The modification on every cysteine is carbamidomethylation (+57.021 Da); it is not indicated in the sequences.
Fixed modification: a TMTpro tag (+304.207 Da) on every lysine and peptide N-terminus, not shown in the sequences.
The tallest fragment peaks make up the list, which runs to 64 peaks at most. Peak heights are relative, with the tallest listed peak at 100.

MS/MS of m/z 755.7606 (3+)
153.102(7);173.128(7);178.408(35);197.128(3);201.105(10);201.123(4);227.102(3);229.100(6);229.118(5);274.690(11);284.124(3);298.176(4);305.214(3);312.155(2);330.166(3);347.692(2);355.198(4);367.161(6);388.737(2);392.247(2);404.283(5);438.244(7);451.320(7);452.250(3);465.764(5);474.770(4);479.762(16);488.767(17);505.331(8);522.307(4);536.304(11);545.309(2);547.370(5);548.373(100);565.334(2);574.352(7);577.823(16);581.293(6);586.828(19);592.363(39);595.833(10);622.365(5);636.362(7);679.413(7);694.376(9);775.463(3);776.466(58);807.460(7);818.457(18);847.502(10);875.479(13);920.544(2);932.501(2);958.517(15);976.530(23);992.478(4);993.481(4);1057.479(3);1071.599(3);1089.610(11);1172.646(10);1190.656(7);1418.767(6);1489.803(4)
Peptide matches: {"SLSPEGTLTVEAPMPK": 0.98}
PTMs: only the fixed ones | Monoisotopic mass: 2264.2583 Da | Precursor error: +0.7 ppm | Share of listed intensity explained: 64% | Protein match: Heat shock protein beta-1 (HSPB1, P04792) | Species: Homo sapiens | Neutral mass: 2264.260 Da | Residues the ladder does not order: P4-E5, V10-E11
Assigned peaks:
mz,ion
451.32,y1+
548.37,y2+
274.69,y2++
679.41,y3+
776.47,y4+
388.74,y4++
847.50,y5+
392.25,b1+
505.33,b2+
592.36,b3+
818.46,b5+
875.48,b6+
976.53,b7+
1089.61,b8+
1190.66,b9+
1418.77,b11+
1489.80,b12+
574.35,b3-H2O+
958.52,b7-H2O+
1071.60,b8-H2O+
1172.65,b9-H2O+
173.13,int. LS-CO
201.11,int. PM-CO
201.12,int. LS
227.10,int. PE
229.10,int. PM
229.12,int. VE
284.12,int. PEG
298.18,int. LSP
312.16,int. TVE-H2O
330.17,int. TVE
305.21,whole tag

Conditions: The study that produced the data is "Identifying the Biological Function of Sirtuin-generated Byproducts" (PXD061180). The sample was sourced from Homo sapiens. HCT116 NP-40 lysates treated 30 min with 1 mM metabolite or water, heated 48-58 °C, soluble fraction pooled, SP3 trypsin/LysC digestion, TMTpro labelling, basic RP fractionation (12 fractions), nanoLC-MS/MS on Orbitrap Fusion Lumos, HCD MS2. The proteins were cleaved with trypsin. Fragmentation was carried out by HCD, with Orbitrap Fusion Lumos as the instrument.